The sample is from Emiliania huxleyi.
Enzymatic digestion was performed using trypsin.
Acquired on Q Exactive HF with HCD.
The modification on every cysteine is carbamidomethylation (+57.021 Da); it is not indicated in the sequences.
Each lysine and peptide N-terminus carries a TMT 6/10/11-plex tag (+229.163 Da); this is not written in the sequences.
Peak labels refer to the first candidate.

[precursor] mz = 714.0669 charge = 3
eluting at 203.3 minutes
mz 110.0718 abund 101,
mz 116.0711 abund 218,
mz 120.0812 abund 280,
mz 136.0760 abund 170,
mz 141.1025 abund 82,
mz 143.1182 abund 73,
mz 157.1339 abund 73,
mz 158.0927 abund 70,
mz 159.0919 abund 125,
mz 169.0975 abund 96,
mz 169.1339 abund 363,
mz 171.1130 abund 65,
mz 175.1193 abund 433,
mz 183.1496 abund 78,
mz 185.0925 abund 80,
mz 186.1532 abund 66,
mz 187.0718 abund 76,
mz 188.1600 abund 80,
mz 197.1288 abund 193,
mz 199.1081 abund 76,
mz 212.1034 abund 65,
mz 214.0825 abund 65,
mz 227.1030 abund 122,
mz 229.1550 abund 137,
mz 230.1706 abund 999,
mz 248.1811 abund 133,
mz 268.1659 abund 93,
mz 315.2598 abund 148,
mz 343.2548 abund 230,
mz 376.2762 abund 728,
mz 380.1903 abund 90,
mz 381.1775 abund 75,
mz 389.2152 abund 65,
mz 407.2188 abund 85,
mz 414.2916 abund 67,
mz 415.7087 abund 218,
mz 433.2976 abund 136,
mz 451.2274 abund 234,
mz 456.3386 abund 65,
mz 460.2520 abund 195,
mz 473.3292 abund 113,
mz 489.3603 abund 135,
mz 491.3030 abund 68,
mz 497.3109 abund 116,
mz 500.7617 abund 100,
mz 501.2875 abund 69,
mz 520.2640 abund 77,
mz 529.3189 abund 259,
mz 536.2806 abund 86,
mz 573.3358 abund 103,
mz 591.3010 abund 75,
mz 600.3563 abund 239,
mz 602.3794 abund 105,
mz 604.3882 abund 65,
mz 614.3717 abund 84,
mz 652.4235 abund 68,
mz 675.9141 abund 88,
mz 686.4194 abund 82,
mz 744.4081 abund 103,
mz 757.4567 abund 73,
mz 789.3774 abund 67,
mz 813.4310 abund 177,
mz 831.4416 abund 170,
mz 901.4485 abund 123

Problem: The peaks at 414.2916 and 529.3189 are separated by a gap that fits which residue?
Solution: Between the peaks lies a gap of 115.0273, matching aspartate (D), for which the residue mass is 115.0269.

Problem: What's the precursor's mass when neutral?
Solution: (m/z − 1.00728) × 3 = 2139.179 Da.

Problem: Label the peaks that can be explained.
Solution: 158.0927: y(1)-NH3, 175.1193: y(1), 230.1706: intact tag, 268.1659: internal-PVA, 315.2598: a(1), 343.2548: b(1), 389.2152: y(3), 414.2916: b(2), 460.2520: y(4), 529.3189: b(3), 573.3358: y(5), 600.3563: b(4), 686.4194: y(6), 744.4081: b(6), 757.4567: y(7), 813.4310: b(7)-H2O, 831.4416: b(7)

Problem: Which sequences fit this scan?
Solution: LADASGSPVAGEVALLAVDR (99%)